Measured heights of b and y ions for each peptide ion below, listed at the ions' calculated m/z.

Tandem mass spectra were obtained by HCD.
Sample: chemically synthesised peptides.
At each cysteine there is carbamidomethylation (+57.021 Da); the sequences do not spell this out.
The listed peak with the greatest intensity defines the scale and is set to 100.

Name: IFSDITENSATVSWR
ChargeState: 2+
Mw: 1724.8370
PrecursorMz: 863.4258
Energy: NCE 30
Mz: [175.12, 261.16, 348.19, 361.20, 448.23, 463.22, 547.30, 576.30, 648.35, 719.38, 806.42, 920.46, 1049.50, 1150.55, 1263.63, 1378.66, 1465.69]
i: [8, 35, 6, 7, 36, 38, 10, 4, 16, 14, 22, 43, 37, 100, 17, 11, 35]
annotation: ["y1+", "b2+", "b3+", "y2+", "y3+", "b4+", "y4+", "b5+", "y5+", "y6+", "y7+", "y8+", "y9+", "y10+", "y11+", "y12+", "y13+"]

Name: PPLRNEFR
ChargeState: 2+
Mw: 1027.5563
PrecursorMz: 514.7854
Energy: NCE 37
Mz: [175.12, 195.11, 308.20, 322.19, 354.20, 361.19, 417.73, 451.23, 464.30, 466.26, 565.27, 578.34, 707.38, 834.46, 854.45, 931.51]
i: [78, 6, 2, 100, 3, 2, 4, 4, 4, 52, 18, 5, 52, 3, 20, 8]
annotation: ["y1+", "b2+", "b3+", "y2+", "b6++", "y5++", "y6++", "y3+", "b4+", "y7++", "y4+", "b5+", "b6+", "y6+", "b7+", "y7+"]

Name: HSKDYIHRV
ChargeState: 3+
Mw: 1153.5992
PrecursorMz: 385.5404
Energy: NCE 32
Mz: [206.13, 225.10, 234.61, 262.67, 274.19, 316.15, 353.19, 411.25, 468.22, 509.28, 524.33, 631.28, 687.39, 802.42]
i: [13, 17, 9, 3, 14, 4, 3, 100, 12, 3, 29, 8, 13, 18]
annotation: ["y3++", "b2+", "b4++", "y4++", "y2+", "b5++", "b3+", "y3+", "b4+", "y8++", "y4+", "b5+", "y5+", "y6+"]

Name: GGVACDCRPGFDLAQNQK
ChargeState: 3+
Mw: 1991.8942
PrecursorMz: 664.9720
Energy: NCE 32
Mz: [115.05, 147.11, 214.12, 259.14, 275.17, 285.16, 389.21, 445.19, 517.27, 588.31, 637.34, 701.39, 717.35, 774.86, 816.42, 854.88, 876.35, 890.40, 1117.56]
i: [3, 17, 59, 3, 6, 12, 14, 3, 6, 18, 7, 14, 53, 43, 5, 81, 3, 100, 14]
annotation: ["b2+", "y1+", "b3+", "y4++", "y2+", "b4+", "y3+", "b5+", "y4+", "y5+", "y11++", "y6+", "y12++", "y13++", "y7+", "y14++", "b8+", "y15++", "y10+"]

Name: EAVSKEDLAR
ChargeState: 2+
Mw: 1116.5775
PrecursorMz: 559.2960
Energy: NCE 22
Mz: [175.12, 201.09, 300.16, 359.24, 387.19, 409.72, 459.26, 474.27, 494.77, 515.28, 603.31, 644.33, 731.40, 759.35, 818.44, 872.44, 917.51, 943.47]
i: [15, 45, 28, 42, 14, 41, 81, 15, 48, 6, 44, 6, 28, 31, 100, 7, 24, 11]
annotation: ["y1+", "b2+", "b3+", "y3+", "b4+", "y7++", "y8++", "y4+", "y9++", "b5+", "y5+", "b6+", "y6+", "b7+", "y7+", "b8+", "y8+", "b9+"]

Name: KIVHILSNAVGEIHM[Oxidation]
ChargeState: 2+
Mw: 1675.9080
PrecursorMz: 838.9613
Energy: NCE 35
Mz: [166.05, 242.19, 303.11, 341.25, 416.20, 453.28, 478.31, 488.80, 538.33, 545.24, 566.85, 591.40, 602.26, 631.37, 668.84, 687.91, 701.33, 704.48, 718.37, 756.44, 772.37, 774.91, 791.51, 886.41, 905.56, 973.44, 976.59, 1075.66, 1086.52, 1132.68, 1199.61, 1261.73, 1336.67, 1374.81]
i: [19, 6, 100, 14, 23, 2, 39, 10, 2, 3, 6, 40, 22, 10, 12, 1, 9, 15, 5, 11, 6, 1, 5, 5, 4, 12, 12, 11, 19, 4, 10, 20, 4, 10]
annotation: ["y1+", "b2+", "y2+", "b3+", "y3+", "b8++", "b4+", "b9++", "b10++", "y4+", "b11++", "b5+", "y5+", "b12++", "y12++", "b13++", "y6+", "b6+", "y13++", "b14++", "y7+", "y14++", "b7+", "y8+", "b8+", "y9+", "b9+", "b10+", "y10+", "b11+", "y11+", "b12+", "y12+", "b13+"]

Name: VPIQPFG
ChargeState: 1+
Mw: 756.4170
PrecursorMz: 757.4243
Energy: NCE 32
Mz: [197.13, 223.11, 310.21, 320.16, 438.27, 448.22, 535.32, 658.36, 682.39]
i: [34, 33, 29, 66, 100, 10, 3, 14, 3]
annotation: ["b2+", "y2+", "b3+", "y3+", "b4+", "y4+", "b5+", "y6+", "b6+"]

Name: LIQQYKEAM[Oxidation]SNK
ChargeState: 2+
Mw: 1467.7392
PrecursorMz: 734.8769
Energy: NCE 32
Mz: [147.11, 227.18, 261.16, 348.19, 355.23, 483.29, 493.73, 495.22, 557.76, 566.26, 621.79, 646.36, 678.33, 695.30, 823.40, 903.49, 974.53, 986.46, 1114.52, 1121.57, 1242.58, 1322.64, 1355.66]
i: [33, 88, 31, 52, 79, 38, 4, 27, 12, 50, 94, 42, 54, 67, 81, 21, 19, 100, 69, 8, 54, 6, 4]
annotation: ["y1+", "b2+", "y2+", "y3+", "b3+", "b4+", "y8++", "y4+", "y9++", "y5+", "y10++", "b5+", "y11++", "y6+", "y7+", "b7+", "b8+", "y8+", "y9+", "b9+", "y10+", "b11+", "y11+"]

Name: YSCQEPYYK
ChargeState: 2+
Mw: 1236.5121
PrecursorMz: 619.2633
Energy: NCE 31
Mz: [147.11, 251.10, 310.18, 411.13, 473.24, 494.22, 539.19, 570.29, 668.23, 699.33, 765.29, 827.39, 928.35, 987.42, 1074.46]
i: [20, 18, 32, 4, 8, 18, 3, 100, 4, 20, 3, 23, 4, 40, 48]
annotation: ["y1+", "b2+", "y2+", "b3+", "y3+", "y7++", "b4+", "y4+", "b5+", "y5+", "b6+", "y6+", "b7+", "y7+", "y8+"]